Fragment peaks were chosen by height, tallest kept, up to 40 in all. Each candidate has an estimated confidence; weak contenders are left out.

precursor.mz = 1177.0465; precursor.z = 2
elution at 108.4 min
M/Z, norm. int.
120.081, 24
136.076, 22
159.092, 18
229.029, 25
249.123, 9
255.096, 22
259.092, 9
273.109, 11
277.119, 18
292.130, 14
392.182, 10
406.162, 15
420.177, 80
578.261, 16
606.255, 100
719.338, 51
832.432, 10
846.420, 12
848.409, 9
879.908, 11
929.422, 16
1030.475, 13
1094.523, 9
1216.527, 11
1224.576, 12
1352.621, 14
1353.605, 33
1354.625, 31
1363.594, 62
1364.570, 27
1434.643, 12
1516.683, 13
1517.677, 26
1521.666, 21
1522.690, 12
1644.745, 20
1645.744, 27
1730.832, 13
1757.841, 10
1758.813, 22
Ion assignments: 1363.59 y11; 1434.64 y12 +A; 1521.67 y13 +S; 273.11 b2 +[Acetyl]-TE; 420.18 b3 +F; 606.26 b4 +W; 719.34 b5 +L; 832.43 b6 +I; 1730.83 y15-NH3; 255.10 b2-H2O; 1644.75 b14-H2O; 1645.74 b14-NH3; 1094.52 b18-H2O^2+; 392.18 a3; 578.26 a4; 249.12 internal-EF-CO; 277.12 internal-EF; 120.08 imm F; 159.09 imm W
First choice: [Acetyl]-TEFWLISAPGEKTC[Carbamidomethyl]QQTWE (90%)
Modified residues: acetylation on the N-terminus and carbamidomethylation on C14 | Monoisotopic mass: 2352.0732 Da | Precursor error: +2.2 ppm | Bonds covered: 7 of 18 | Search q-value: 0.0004 | Protein: V-type proton ATPase subunit C 1 (ATP6V1C1, P21283) | Position in protein: 2-20 | Protein's organism: Homo sapiens | Observed mass: 2352.078 Da | Residues whose order the peaks leave open: T1-E2, P9-E19

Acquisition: The sample originates from Homo sapiens. Sample conditions: material: frontal cortex; clinical group: Alzheimer's disease. The digesting enzyme was Lys-N. Fragmentation: HCD; instrument: Orbitrap Eclipse.